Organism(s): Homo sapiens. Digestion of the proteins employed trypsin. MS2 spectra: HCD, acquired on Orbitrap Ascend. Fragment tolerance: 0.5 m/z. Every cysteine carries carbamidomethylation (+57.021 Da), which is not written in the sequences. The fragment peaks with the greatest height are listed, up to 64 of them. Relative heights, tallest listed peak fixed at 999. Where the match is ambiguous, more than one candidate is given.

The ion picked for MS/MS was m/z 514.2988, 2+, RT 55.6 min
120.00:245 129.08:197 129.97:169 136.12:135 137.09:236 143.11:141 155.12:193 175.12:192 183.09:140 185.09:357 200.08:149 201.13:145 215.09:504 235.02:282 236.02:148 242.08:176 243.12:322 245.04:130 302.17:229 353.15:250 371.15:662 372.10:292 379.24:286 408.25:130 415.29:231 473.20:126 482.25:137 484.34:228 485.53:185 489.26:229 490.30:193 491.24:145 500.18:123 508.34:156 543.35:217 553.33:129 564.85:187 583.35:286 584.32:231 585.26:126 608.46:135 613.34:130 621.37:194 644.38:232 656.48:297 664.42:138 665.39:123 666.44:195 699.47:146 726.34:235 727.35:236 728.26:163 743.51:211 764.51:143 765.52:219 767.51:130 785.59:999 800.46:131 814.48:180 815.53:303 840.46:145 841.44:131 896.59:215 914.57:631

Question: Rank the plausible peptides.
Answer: LEELQLFK[Label:13C(6)15N(2)]
Certainty: 0.95
Runners-up: LEELQIFK[Label:13C(6)15N(2)] - 0.05

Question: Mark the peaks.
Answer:
120.00  imm F
137.09  y1-H2O
155.12  y1
215.09  a2
243.12  b2
302.17  y2
415.29  y3
543.35  y4
613.34  b5
656.48  y5
726.34  b6
767.51  y6-H2O
785.59  y6
914.57  y7

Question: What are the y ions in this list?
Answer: y1, y2, y3, y4, y5, y6 and y7.

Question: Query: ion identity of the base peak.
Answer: The peak at m/z 785.59 is the ion y6, which here means the last 6 residues (ELQLFK), charge 1+.